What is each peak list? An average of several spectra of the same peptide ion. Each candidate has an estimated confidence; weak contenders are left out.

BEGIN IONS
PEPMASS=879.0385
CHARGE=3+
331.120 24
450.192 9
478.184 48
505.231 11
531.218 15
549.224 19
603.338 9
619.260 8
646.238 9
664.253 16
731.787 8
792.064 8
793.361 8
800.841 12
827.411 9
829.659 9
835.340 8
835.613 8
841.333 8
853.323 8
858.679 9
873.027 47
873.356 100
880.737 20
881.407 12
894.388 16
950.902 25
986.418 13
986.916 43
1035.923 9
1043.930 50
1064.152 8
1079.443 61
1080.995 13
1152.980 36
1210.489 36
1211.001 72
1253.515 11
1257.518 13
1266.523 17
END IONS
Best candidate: NTDFADADWLDASFHFYDEEAR
Est. probability: 0.90
PTMs: none
Chemical formula: C118H155N29O41
Calculated mass: 2634.0935 Da
Matched intensity: 68%
Backbone bonds with an ion: 7 of 21
Identified fragments: b3 (331.120); a4 (450.192); b4 (478.184); b5-H2O (531.218); b5 (549.224); y5 (619.260); b6-H2O (646.238); b6 (664.253); p-H2O³⁺ (873.027); p-NH3³⁺ (873.356); y15²⁺ (950.902); y16²⁺ (986.418); y17²⁺ (1043.930); y18²⁺ (1079.443); y19²⁺ (1152.980); y20²⁺ (1210.489); y20²⁺ 13C (1211.001)

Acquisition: Organism(s): Zea mays. Fragmentation | CID.